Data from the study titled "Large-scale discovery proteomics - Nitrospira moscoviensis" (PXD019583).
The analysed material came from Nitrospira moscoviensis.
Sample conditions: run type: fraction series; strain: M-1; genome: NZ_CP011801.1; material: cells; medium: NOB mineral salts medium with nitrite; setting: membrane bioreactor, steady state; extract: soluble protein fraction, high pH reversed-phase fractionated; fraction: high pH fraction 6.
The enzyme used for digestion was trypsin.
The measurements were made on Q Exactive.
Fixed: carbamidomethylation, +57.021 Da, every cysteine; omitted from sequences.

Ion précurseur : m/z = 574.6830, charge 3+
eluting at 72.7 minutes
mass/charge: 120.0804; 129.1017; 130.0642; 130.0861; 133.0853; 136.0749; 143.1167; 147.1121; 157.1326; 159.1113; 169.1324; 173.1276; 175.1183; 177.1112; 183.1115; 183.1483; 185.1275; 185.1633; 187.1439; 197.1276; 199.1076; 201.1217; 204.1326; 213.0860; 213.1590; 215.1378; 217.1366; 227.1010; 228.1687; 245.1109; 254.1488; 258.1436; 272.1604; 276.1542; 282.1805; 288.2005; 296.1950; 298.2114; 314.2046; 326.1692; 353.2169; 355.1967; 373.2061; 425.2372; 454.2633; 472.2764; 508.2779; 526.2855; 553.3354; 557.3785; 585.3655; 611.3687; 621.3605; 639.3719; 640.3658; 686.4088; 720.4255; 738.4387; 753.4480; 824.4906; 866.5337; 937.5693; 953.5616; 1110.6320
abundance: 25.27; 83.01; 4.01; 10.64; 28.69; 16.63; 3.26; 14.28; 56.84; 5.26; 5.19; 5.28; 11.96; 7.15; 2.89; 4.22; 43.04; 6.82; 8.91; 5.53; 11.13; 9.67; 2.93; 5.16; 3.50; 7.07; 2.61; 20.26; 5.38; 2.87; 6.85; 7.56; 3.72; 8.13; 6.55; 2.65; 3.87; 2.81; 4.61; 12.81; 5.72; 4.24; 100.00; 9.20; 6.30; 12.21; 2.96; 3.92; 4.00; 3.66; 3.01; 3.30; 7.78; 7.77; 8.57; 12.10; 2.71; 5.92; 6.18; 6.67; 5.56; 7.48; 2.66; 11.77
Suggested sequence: LALSVKPDLVTLVPEK
Assignment confidence: confident, 99%
PTMs: none
Formula: C80H140N18O23
Monoisotopic mass: 1721.0339 Da
Precursor error: -3.9 ppm
Backbone bonds with an ion: 11 of 15
From protein: Pyridoxine 5'-phosphate synthase (pdxJ, A0A0K2GIY9)
Measured neutral mass: 1721.027 Da
Assignments: {"y1-H2O+": 129.1017, "y1-NH3+": 130.0861, "y1+": 147.1121, "a2+": 157.1326, "int VP-CO": 169.1324, "int LS-CO": 173.1276, "int LS-H2O": 183.1115, "b2+": 185.1275, "int LV-CO": 185.1633, "int TL-CO": 187.1439, "int VP": 197.1276, "int PE-CO": 199.1076, "int LS": 201.1217, "int PD": 213.0860, "int LV": 213.1590, "int TL": 215.1378, "int PE": 227.1010, "int VK": 228.1687, "int ALS-H2O": 254.1488, "y2-H2O+": 258.1436, "int ALS": 272.1604, "y2+": 276.1542, "int LVT-H2O": 296.1950, "b3+": 298.2114, "int LVT": 314.2046, "int PDL": 326.1692, "y3-H2O+": 355.1967, "y3+": 373.2061, "int PDLV": 425.2372, "y4-H2O+": 454.2633, "y4+": 472.2764, "int PDLVT": 526.2855, "y5+": 585.3655, "int PDLVTL": 639.3719, "y6+": 686.4088, "b8+": 824.4906, "b9+": 937.5693, "y10+": 1110.6320}